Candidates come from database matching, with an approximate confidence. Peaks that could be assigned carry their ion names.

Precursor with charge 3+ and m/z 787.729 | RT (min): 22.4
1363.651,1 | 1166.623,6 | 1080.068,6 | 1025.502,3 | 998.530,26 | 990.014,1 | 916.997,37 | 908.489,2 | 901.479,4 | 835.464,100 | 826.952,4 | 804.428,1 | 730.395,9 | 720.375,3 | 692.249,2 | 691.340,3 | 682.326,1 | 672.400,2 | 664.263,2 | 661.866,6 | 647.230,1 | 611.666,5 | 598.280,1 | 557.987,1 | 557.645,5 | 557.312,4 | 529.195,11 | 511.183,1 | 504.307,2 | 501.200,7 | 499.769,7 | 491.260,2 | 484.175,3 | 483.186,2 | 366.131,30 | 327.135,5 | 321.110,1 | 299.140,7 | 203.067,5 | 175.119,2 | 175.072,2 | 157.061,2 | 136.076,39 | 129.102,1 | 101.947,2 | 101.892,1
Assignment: unassigned
Neutral mass: 2360.165 Da

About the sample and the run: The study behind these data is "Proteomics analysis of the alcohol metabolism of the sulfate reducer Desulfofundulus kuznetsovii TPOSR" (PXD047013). The sample material stems from Desulfofundulus sp. TPOSR. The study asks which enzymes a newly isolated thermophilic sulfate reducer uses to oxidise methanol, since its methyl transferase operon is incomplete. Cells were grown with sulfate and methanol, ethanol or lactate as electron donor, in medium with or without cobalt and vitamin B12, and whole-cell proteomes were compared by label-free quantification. The sample: strain: TPOSR (DSM 110707); genome: GCF_011393055.1; material: cells; treatment: lactate (20 mM) as electron donor; time: mid-exponential phase. The peptides result from digestion with trypsin. The spectra come from Orbitrap Exploris 480, and fragmentation was by HCD.